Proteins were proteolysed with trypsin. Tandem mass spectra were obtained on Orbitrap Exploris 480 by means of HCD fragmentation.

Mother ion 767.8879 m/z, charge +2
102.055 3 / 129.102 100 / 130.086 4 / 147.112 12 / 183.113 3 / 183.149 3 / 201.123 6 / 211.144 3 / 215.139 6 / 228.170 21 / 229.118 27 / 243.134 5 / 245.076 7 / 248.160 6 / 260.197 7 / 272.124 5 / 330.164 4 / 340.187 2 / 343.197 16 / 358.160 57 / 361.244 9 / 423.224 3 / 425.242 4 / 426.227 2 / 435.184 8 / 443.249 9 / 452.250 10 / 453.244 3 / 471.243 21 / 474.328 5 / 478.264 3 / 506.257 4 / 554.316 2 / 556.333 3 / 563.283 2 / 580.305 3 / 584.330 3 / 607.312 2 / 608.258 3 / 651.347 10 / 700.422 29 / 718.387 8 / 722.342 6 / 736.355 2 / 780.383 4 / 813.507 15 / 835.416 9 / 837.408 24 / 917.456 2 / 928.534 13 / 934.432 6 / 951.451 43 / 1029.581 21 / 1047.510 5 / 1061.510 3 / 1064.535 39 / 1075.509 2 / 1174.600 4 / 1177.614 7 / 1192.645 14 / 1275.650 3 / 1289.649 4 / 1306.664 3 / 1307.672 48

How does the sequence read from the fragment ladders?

The uncharged mass of the precursor at m/z 767.8879 (2+) is 1533.761 Da.

Reading from the C-terminal end, the y series starts at water plus a proton (19.018):
y1 147.112: +128.094 = K
y2 248.160: +101.048 = T
y4 452.250: +204.090 = a gap that fits F + G (order open)
y5 580.305: +128.055 = Q
y6 651.347: +71.042 = A
y7 780.383: +129.036 = E
y8 837.408: +57.025 = G
y9 951.451: +114.043 = N
y10 1064.535: +113.084 = L/I
y11 1177.614: +113.079 = L/I
y12 1306.664: +129.050 = E
Intact peptide (MH+) less the final y ion: 228.10 = a gap that fits D + L/I, or E + V, or M + P, or N + N (order open)

b series, N-terminal end first, starting from the mass of a proton (1.007):
b2 229.118: +228.111 = a gap that fits D + L/I, or E + V, or M + P (order open)
b3 358.160: +129.042 = E
b4 471.243: +113.083 = L/I
b5 584.330: +113.087 = L/I

So far the sequence reads <gap 228.111>ELLNGEAQ<gap 204.090>TK, with masses in place of the unread parts. I and L are not distinguished.

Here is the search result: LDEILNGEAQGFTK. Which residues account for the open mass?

Gap 228.111 -> LD (228.111)
Gap 204.090 -> GF (204.090)
Peptide mass: 1533.767 Da (calculated).

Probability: 99%
Annotated peaks:
102.055 → imm. E
129.102 → y1-H2O
130.086 → y1-NH3
147.112 → y1
201.123 → a2
215.139 → internal EI-CO
229.118 → b2
243.134 → internal EI
245.076 → internal DE
248.160 → y2
330.164 → a3
358.160 → b3
443.249 → a4
452.250 → y4
471.243 → b4
556.333 → a5
563.283 → y5-NH3
580.305 → y5
584.330 → b5
651.347 → y6
780.383 → y7
837.408 → y8
934.432 → y9-NH3
951.451 → y9
1047.510 → y10-NH3
1064.535 → y10
1177.614 → y11
1306.664 → y12
Further peaks fit a co-eluting peptide: VKDYTDLPEITLK [z=2] - b2 228.170, y2 260.197, b3 343.197, y3 361.244, y4 474.328, b4 506.257, y6 700.422, y7 813.507, b7 835.416, y8 928.534, y9 1029.581, b9 1061.510, b10 1174.600, y10 1192.645, b11 1275.650, y11 1307.672